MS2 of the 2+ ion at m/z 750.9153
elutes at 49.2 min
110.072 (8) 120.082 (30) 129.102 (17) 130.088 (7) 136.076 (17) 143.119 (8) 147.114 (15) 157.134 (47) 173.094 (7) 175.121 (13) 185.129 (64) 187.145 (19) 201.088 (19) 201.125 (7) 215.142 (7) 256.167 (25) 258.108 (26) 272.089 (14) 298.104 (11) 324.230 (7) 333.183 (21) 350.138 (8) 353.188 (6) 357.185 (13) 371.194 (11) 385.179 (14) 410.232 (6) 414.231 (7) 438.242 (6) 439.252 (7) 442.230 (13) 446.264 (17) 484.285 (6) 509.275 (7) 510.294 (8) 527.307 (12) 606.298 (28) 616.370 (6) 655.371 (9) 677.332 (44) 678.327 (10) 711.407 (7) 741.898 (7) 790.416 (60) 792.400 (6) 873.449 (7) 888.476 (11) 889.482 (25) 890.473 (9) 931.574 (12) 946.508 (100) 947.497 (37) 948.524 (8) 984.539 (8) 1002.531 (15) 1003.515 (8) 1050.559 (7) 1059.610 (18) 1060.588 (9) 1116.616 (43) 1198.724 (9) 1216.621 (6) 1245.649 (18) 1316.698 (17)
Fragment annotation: 147.11 = y1 +K | 333.18 = y3 +GE | 446.26 = y4 +I | 606.30 = y5 +C[+57.0215] | 677.33 = y6 +A | 790.42 = y7 +I | 889.48 = y8 +V | 946.51 = y9 +G | 1116.62 = y11 +GL | 1245.65 = y12 +E | 1316.70 = y13 +A | 185.13 = b2 +AL | 256.17 = b3 +A | 442.23 = b5 +EG | 711.41 = b8 +LGV | 129.10 = y1-18 | 130.09 = y1-17 | 157.13 = a2 | 173.09 = internal AE-28 | 201.09 = internal AE | 258.11 = internal AEG | 371.19 = internal LAEG
Top candidate: ALAEGLGVIAC[+57.0215]IGEK
Reliability: confident, 99%
Mods: carbamidomethylation on C11 | Formula: C65H113N17O21S | Calculated monoisotopic mass: 1499.8018 Da | Precursor error: +9.5 ppm | Intensity explained: 59% | Cleavages seen: 12 of 14 | Protein: Triosephosphate isomerase (TPI1, P60174) | Taxon: Homo sapiens | Termini: one end was not made by the enzyme | Order taken from the database: A1-L2, G13-E14

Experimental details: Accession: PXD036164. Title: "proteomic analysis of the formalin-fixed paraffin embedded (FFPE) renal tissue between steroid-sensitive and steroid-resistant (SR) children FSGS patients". This one is from Homo sapiens. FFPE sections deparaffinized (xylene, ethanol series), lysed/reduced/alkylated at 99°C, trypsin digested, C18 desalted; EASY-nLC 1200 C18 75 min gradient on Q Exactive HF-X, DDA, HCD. Experimental condition: material: kidney biopsy, formalin-fixed paraffin-embedded; clinical group: focal segmental glomerulosclerosis (children). The digesting enzyme was trypsin. Fragmentation = HCD.